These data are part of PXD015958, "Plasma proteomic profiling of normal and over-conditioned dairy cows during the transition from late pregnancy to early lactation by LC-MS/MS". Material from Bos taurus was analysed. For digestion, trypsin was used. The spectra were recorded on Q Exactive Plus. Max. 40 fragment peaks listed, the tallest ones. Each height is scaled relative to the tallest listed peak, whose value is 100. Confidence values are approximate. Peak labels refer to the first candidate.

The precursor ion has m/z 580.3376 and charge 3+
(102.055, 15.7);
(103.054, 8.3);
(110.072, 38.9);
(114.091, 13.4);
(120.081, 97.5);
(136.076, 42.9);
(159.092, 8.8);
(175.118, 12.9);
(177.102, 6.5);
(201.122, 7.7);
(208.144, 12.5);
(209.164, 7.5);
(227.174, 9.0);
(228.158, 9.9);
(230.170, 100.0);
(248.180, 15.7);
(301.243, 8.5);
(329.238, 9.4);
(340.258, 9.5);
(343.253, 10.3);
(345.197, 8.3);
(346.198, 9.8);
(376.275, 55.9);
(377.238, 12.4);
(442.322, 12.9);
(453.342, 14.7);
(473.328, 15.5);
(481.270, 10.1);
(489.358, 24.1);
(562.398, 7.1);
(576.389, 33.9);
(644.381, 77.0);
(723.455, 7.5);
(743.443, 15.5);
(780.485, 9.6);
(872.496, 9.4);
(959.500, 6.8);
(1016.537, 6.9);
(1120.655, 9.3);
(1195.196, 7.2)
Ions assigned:
102.055  E immonium
120.081  F immonium
201.122  int. LS
230.170  tag ion
301.243  a1
329.238  b1
376.275  y1
442.322  b2
489.358  y2
576.389  y3
644.381  b4
723.455  y4
743.443  b5
780.485  y5
872.496  b6
1016.537  b8
Hits:
1. (tmt)-VLSDVESGFSLK(tmt) 99%
Chemical formula: C73[13C]8H133N15[15N]2O24
Precursor error: -0.5 ppm
Explained intensity: 62%
Protein: Plasma kallikrein (KLKB1, Q2KJ63)
Organism: Bos taurus
Observed mass: 1737.991 Da